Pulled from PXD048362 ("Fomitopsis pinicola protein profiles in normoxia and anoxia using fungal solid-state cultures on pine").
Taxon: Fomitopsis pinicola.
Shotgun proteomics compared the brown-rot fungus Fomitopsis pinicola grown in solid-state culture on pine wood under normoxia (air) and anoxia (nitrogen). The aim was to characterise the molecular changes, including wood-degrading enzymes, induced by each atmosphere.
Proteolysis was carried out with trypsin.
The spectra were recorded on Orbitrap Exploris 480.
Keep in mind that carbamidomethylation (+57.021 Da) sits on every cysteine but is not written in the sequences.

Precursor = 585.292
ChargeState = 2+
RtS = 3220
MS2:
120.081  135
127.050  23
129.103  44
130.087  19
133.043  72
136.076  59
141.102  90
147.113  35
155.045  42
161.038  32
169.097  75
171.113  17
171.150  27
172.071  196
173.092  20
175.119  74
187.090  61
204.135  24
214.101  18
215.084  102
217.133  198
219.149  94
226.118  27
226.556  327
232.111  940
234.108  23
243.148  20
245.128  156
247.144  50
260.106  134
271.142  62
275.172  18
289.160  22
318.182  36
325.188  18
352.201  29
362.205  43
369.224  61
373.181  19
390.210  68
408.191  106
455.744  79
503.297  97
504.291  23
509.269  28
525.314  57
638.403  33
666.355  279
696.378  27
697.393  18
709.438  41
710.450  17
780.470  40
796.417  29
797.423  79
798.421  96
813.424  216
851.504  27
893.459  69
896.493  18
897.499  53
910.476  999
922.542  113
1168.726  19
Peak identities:
175.12  y1
289.16  y2
390.21  y3
503.30  y4
666.36  y5
813.42  y6
910.48  y7
455.74  y7^2+
260.11  b2
373.18  y3-17
243.15  y4-18^2+
893.46  y7-17
133.04  a1
232.11  a2
217.13  internal-PF-28
245.13  internal-PF
408.19  internal-PFY
120.08  immonium F
136.08  immonium Y
Putative peptide: CVPFYITNR
Est. probability: 0.99
Elemental formula: C53H80N14O14S
Theoretical neutral mass: 1168.5699 Da
Intensity explained: 62%
Bonds covered: 7 of 8
Observed mass: 1168.569 Da
Probable co-eluting peptide: FVAAAAIGVPPR (2+, m/z 584.84): b2 247.14, b3 318.18, y3 369.22, y5 525.31, y6 638.40, y7 709.44, y8 780.47, y9 851.50, y10 922.54